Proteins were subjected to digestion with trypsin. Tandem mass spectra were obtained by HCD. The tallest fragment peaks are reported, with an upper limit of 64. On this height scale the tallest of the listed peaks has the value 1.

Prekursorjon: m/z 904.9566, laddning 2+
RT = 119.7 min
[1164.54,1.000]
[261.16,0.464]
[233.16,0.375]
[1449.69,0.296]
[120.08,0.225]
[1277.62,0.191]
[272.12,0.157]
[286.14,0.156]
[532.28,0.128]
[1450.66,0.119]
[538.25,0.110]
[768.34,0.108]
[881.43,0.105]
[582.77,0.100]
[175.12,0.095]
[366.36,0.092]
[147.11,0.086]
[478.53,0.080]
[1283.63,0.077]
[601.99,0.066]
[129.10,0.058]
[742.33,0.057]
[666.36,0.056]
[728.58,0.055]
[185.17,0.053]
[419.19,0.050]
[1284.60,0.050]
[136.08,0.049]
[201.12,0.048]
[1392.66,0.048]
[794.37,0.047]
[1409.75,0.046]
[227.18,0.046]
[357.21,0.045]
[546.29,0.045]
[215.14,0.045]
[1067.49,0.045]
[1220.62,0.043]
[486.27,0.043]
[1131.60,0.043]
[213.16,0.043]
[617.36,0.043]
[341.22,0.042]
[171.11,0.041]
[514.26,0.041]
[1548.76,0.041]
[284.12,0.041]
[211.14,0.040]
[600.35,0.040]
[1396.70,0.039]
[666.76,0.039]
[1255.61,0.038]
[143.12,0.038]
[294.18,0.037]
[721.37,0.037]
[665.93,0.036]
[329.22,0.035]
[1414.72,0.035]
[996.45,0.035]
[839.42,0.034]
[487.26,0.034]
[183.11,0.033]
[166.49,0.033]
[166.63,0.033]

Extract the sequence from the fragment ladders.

Precursor neutral mass is 1807.899 Da (m/z 904.9566, charge state 2+).

y ladder as read from the C-terminus, with water plus a proton (19.018) as the base:
y1 147.11: +128.09 = K
y2 294.18: +147.07 = F
y4 538.25: +244.07 = perhaps D + E, or M(+15.99) + P (order unknown)
y6 768.34: +230.09 = perhaps E + T, or M + V (order unknown)
y7 881.43: +113.09 = L/I
y8 996.45: +115.02 = D
y9 1067.49: +71.04 = A
y10 1164.54: +97.05 = P
y11 1277.62: +113.08 = L/I
y12 1392.66: +115.04 = possibly D
y13 1449.69: +57.03 = G
What remains between the final y ion and the whole peptide (MH+)? 359.22 = a gap, left open

From a start of one proton (1.007), the b ions read from the N-terminal end:
b2 261.16: +260.15 = perhaps F + L/I (order unknown)
b? 532.28: +271.12 = perhaps D + R (order unknown)

Joining the ladders at b 261.16 and y 1449.69: 99.06 = V

These singly charged ions give only part of the sequence: (260.15 Da)VG(115.04 Da)LPADL(230.09 Da)(244.07 Da)FK. Each L may be isoleucine.

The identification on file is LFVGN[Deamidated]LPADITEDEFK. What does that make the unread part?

260.15 Da is LF, whose residues add up to 260.152.
115.04 Da is N[Deamidated], whose residues add up to 115.027.
230.09 Da is TE, whose residues add up to 230.090.
244.07 Da is DE, whose residues add up to 244.070.
Whole peptide: calculated 1807.888 Da, measured 1807.899.

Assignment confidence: almost certain, 99%
Explained peaks: 147.11: y1, 294.18: y2, 538.25: y4, 768.34: y6, 881.43: y7, 996.45: y8, 1067.49: y9, 1164.54: y10, 582.77: y10 2+, 1277.62: y11, 1392.66: y12, 1449.69: y13, 261.16: b2, 532.28: b5, 129.10: y1-H2O, 514.26: b5-H2O, 233.16: a2, 211.14: LP internal, 215.14: IT internal, 272.12: VGN[Deamidated] internal, 284.12: PAD internal, 286.14: GN[Deamidated]L internal, 419.19: FVGN[Deamidated] internal, 120.08: imm. F